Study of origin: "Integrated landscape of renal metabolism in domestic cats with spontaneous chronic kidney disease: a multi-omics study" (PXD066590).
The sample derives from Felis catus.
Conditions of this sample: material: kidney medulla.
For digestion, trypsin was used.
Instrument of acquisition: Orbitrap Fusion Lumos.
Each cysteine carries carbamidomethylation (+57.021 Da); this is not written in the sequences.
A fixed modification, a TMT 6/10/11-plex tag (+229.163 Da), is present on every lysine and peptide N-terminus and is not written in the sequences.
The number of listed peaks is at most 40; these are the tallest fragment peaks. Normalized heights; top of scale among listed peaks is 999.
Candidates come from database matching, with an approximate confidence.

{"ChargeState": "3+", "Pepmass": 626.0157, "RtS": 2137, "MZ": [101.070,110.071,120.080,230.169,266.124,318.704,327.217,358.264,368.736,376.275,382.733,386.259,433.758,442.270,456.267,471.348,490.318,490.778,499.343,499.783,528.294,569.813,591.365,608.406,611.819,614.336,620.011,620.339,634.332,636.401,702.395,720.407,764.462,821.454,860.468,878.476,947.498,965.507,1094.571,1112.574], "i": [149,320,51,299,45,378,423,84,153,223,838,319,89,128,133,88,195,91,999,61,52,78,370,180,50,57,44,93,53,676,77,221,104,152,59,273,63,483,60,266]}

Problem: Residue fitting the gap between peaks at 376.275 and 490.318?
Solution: The gap amounts to 114.043; the matching residue is asparagine (N) at residue mass 114.043.

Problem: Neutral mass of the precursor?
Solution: That works out to 1875.025 Da: (m/z − 1.00728) × 3.

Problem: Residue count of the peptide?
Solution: Peptide length = 13 residues.

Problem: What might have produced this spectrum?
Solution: GVLHQFSGTETNK
Confidence: very high, 99%

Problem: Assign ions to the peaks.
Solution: b3 = 499.343; b5^2+ = 382.733; b4 = 636.401; y7 = 965.507; b4^2+ = 318.704; y3 = 591.365; imm. H = 110.071; b2 = 386.259; cleaved tag = 230.169; y6 = 878.476; y8 = 1112.574; y1 = 376.275; y4 = 720.407; y2 = 490.318; a4 = 608.406; y5 = 821.454; imm. Q = 101.070; b6^2+ = 456.267; b5 = 764.462; precursor-NH3^3+ = 620.339; b7-H2O^2+ = 490.778; a3 = 471.348; a2 = 358.264; b9-H2O^2+ = 569.813; y4-H2O = 702.395; y7-H2O = 947.498; b7^2+ = 499.783; y8-H2O = 1094.571; y6-H2O = 860.468; b10-H2O^2+ = 634.332; b8^2+ = 528.294; imm. F = 120.080; y9-H2O^2+ = 611.819; internal HQ = 266.124; precursor-H2O^3+ = 620.011

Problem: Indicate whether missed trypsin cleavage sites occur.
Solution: Missed cleavages: none.

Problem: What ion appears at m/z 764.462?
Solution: The ion observed at m/z 764.462 is b5. It represents the first 5 residues (GVLHQ), charge 1+.

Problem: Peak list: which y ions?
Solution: y1, y2, y3, y4, y5, y6, y7 and y8.

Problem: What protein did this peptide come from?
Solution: Adenylate kinase 4 (AK4, A0ABI7YK94), residues 350 to 362.